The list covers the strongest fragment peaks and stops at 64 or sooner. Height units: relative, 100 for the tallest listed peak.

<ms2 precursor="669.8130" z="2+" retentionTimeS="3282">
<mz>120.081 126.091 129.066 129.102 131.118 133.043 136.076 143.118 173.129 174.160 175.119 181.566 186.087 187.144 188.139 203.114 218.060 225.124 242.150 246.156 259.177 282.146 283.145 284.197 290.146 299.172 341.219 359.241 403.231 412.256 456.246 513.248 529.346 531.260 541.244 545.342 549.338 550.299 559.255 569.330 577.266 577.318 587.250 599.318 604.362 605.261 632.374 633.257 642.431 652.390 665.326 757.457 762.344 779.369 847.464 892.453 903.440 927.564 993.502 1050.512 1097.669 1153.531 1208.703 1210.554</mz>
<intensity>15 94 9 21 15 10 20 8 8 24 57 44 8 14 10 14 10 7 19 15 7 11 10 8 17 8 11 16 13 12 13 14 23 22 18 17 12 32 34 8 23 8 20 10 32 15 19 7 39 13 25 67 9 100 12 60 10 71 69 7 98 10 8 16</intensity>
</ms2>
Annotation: y1+ at 175.119, y2+ at 290.146, y3+ at 403.231, y4+ at 550.299, y5+ at 665.326, y6+ at 779.369, y7+ at 892.453, y8+ at 993.502, y9+ at 1153.531, y9++ at 577.266, y10+ at 1210.554, b2+ at 129.066, b3+ at 186.087, y6-NH3+ at 762.344, imm. F at 120.081, imm. C(cam) at 133.043
Interpretation: GAGC[+57.0215]TINDFLDR
Certainty: firm, 99%
Mods: carbamidomethylation on C4 | Precursor error: +6.0 ppm | Share of listed intensity explained: 32% | Backbone bonds with an ion: 10 of 11 | Source protein: 4-hydroxybenzoate polyprenyltransferase, mitochondrial (COQ2, P32378) | Residues whose order the peaks leave open: G1-A2

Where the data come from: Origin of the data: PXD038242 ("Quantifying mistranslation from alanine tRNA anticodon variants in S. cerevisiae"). The biological material was derived from Saccharomyces cerevisiae. Sample details: material: cells; medium: medium lacking leucine and uracil. Enzyme used for proteolysis: trypsin. The mass spectrometer used was Orbitrap Eclipse, with HCD as the fragmentation method.